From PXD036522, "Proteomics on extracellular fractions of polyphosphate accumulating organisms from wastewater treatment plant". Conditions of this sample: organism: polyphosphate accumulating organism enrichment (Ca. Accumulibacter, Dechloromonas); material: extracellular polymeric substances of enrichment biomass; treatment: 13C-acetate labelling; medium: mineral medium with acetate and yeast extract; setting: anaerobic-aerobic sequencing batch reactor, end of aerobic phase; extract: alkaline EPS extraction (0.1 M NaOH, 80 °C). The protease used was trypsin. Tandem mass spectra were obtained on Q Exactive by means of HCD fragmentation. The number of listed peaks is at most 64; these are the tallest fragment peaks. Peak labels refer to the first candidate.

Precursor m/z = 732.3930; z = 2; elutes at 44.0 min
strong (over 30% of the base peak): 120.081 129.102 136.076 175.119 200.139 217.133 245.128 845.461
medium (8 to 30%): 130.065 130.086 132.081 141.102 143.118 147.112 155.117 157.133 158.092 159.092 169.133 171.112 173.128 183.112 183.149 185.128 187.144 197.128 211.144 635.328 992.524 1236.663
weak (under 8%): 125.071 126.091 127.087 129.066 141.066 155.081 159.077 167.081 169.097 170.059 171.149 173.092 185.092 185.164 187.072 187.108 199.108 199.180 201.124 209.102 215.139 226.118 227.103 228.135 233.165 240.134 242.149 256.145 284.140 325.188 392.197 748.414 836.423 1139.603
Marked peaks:
120.081 → imm(F)
845.461 → y8
200.139 → a2
175.119 → y1
992.524 → y9
1236.663 → y11
158.092 → y1-NH3
635.328 → y6
228.135 → b2
325.188 → b3
392.197 → internal-PFF
1139.603 → y10
748.414 → y7
Possible sequences:
#1 NLPFFPLGFGQAR - 0.99
Chemical formula: C71H102N18O16; Precursor mass error: -0.5 ppm; Intensity explained: 34%; Bonds covered: 7 of 12; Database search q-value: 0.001; Observed mass: 1462.771 Da; Order taken from the database: N1-L2, G8-A12